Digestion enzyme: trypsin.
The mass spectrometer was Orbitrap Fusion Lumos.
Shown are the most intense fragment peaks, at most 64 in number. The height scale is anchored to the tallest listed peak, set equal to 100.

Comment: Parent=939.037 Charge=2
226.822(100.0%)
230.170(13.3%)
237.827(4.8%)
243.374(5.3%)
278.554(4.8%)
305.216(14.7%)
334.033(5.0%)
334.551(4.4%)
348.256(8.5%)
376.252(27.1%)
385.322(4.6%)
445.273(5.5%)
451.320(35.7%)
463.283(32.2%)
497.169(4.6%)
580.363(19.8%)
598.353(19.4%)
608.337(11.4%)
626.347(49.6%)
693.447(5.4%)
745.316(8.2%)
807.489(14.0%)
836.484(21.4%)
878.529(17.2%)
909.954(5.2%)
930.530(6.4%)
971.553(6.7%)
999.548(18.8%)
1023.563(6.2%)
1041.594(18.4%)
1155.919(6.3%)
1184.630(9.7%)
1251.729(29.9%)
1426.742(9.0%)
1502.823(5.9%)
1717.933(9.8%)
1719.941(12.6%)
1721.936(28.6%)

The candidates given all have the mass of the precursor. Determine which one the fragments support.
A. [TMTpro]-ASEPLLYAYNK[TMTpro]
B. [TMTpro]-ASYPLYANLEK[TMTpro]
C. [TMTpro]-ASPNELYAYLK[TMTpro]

The answer is [TMTpro]-ASYPLYANLEK[TMTpro], option B. Counting the matched b and y ions gives 4 for A, 13 for B and 4 for C.

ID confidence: almost certain
Fragment assignments:
626.35: b3
451.32: y1
463.28: b2
1251.73: y8
376.25: b1
836.48: b5
580.36: y2
598.35: a3
999.55: b6
1041.59: y6
878.53: y5
305.22: cleaved tag
807.49: y4
608.34: b3-H2O
1184.63: b8
348.26: a1
971.55: a6
930.53: precursor-NH3^2
445.27: b2-H2O
693.45: y3